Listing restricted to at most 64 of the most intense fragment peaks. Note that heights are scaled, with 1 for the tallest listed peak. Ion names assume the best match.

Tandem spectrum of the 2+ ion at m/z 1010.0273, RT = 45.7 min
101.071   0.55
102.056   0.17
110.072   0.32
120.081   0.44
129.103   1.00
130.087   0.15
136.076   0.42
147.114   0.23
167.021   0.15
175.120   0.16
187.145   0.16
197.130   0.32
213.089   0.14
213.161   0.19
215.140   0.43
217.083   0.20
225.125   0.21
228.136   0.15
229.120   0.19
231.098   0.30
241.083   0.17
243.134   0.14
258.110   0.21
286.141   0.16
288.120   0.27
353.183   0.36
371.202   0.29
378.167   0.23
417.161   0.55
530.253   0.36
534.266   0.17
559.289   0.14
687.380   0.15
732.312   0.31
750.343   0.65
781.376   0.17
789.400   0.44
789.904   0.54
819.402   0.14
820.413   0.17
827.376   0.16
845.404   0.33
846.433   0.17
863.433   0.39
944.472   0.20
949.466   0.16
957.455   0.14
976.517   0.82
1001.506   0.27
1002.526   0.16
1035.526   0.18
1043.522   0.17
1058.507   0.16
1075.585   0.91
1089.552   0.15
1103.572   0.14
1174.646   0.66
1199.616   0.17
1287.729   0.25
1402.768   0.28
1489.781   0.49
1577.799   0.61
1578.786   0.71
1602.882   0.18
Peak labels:
147.114  y1+
371.202  y3+
534.266  y4+
750.343  y6+
863.433  y7+
976.517  y8+
1075.585  y9+
1174.646  y10+
1287.729  y11+
1402.768  y12+
1489.781  y13+
1602.882  y14+
217.083  b2+
288.120  b3+
417.161  b4+
530.253  b5+
732.312  b7+
845.404  b8+
944.472  b9+
1043.522  b10+
129.103  y1-H2O+
130.087  y1-NH3+
827.376  b8-H2O+
1001.506  precursor-NH3++
213.161  internal-LV
215.140  internal-EL-CO
225.125  internal-EL-H2O
229.120  internal-DL
243.134  internal-EL
102.056  E immonium
110.072  H immonium
136.076  Y immonium
Suggested sequence: TDAELSDLVVLISEYHSK [firm, 99%]
Modified residues: none
Chemical formula: C89H143N21O32
Calculated mass: 2018.0208 Da
Error: +9.5 ppm
Intensity explained: 59%
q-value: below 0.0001
Species: Methanococcus maripaludis

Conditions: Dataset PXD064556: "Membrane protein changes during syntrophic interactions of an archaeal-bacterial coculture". The study covers Nitratidesulfovibrio vulgaris str. Hildenborough and Methanococcus maripaludis S2. Sample details: treatment: monoculture; material: whole cells; medium: CCMA medium, anaerobic, 37 °C; time: stationary phase. The protein sample was treated with trypsin for digestion. Fragmentation by HCD; spectra measured on Orbitrap Exploris 480.